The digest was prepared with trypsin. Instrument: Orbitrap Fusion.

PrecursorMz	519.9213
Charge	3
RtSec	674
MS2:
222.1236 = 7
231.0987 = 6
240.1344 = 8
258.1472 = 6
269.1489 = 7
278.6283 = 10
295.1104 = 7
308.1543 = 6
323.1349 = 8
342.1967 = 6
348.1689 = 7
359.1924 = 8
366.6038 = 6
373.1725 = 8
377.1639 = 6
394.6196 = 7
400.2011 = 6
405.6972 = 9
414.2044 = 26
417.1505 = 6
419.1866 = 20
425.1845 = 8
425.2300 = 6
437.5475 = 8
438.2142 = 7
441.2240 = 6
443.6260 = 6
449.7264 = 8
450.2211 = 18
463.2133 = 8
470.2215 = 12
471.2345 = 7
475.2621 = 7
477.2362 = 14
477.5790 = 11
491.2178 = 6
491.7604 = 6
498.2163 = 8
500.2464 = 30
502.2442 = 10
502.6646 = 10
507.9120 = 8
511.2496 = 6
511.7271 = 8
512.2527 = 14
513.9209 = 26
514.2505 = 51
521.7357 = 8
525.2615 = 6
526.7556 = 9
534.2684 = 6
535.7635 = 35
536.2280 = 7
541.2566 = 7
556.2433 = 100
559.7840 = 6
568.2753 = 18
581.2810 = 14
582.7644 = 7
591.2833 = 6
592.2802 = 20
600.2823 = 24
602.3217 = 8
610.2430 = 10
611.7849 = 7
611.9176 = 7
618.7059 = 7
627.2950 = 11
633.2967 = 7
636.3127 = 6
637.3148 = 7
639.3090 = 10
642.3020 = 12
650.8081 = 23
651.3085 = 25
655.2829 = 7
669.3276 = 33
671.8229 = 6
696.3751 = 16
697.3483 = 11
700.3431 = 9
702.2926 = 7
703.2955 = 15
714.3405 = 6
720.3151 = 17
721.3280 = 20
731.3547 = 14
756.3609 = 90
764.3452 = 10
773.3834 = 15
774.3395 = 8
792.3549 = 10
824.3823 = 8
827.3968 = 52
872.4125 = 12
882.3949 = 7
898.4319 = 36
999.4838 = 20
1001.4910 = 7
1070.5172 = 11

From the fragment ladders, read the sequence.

With m/z 519.9213 and charge 3+, the precursor has a neutral mass of 1556.742 Da.

Reading from the C-terminal end, the y series starts at water plus a proton (19.018):
y ion 419.1866: +400.1688 = a gap, left open
y ion 556.2433: +137.0567 = H
y ion 669.3276: +113.0843 = L/I
y ion 756.3609: +87.0333 = S
y ion 827.3968: +71.0359 = A
y ion 898.4319: +71.0351 = A
y ion 999.4838: +101.0519 = T
y ion 1070.5172: +71.0334 = A
Mass difference, last y ion to MH+: 487.23 = a gap, left open

Series: b; read from: N-terminus; start: a proton (1.007):
b2 258.1472: +257.1399 = a gap (could be E + K, or R + T, in either order)
b3 359.1924: +101.0452 = T
b ion 731.3547: +372.1623 = tentatively W + W

Across the two ladders, b 359.1924 to the complement of y 1070.5172: 129.05 = E

These steps get as far as [gap 257.1399]TEATAASLH[gap 400.1688], leaving the gaps open. L is written for L/I.

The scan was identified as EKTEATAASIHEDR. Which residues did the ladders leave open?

EK weighs 257.138, for the gap of 257.1399.
EDR weighs 400.171, for the gap of 400.1688.
Peptide mass: 1556.743 Da (calculated).

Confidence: very high, 99%
Assignments:
231.10,int TE
240.13,b2-H2O
258.15,b2
278.63,y4++
359.19,b3
373.17,int EATA
405.70,y7-NH3++
414.20,y7++
419.19,y3
449.73,y8++
470.22,b4-H2O
500.25,y9++
513.92,precursor-H2O+++
514.25,precursor-NH3+++
526.76,y10-H2O++
535.76,y10++
541.26,b5-H2O
556.24,y4
591.28,y11-H2O++
600.28,y11++
642.30,b6-H2O
650.81,y12++
651.31,y5-H2O
669.33,y5
714.34,b7-NH3
731.35,b7
756.36,y6
827.40,y7
872.41,b9-NH3
898.43,y8
999.48,y9
1070.52,y10